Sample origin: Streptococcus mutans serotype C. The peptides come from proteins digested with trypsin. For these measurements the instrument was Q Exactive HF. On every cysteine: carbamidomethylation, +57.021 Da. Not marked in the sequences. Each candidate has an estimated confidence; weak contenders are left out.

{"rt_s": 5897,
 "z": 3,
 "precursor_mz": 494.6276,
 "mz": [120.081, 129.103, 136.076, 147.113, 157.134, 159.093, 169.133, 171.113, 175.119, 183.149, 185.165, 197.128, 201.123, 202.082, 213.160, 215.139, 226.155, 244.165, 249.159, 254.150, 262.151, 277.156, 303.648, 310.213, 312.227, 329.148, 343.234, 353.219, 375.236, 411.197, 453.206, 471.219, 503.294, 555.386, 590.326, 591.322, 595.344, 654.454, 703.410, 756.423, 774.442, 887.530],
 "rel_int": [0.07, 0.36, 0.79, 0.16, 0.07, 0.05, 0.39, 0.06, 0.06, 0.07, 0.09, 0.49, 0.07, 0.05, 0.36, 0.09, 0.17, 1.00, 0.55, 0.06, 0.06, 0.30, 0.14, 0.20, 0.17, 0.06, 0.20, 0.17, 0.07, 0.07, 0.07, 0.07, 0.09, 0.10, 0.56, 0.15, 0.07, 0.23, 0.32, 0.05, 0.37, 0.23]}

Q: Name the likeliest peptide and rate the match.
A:
1. ELGVPVIALSQLSR, 99%

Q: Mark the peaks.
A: 175.119 [y1], 215.139 [a2], 254.150 [internal GVP], 262.151 [y2], 310.213 [internal PVI], 353.219 [internal GVPV], 375.236 [y3], 503.294 [y4], 590.326 [y5], 595.344 [b6], 703.410 [y6], 774.442 [y7], 887.530 [y8]

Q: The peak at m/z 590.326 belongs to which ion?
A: The peak at m/z 590.326 is the ion y5, which here means the last 5 residues (SQLSR), charge 1+.

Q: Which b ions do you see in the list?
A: b6.

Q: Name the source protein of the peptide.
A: Replicative DNA helicase (dnaB, A0AAX1K1S2), residues 352 to 365.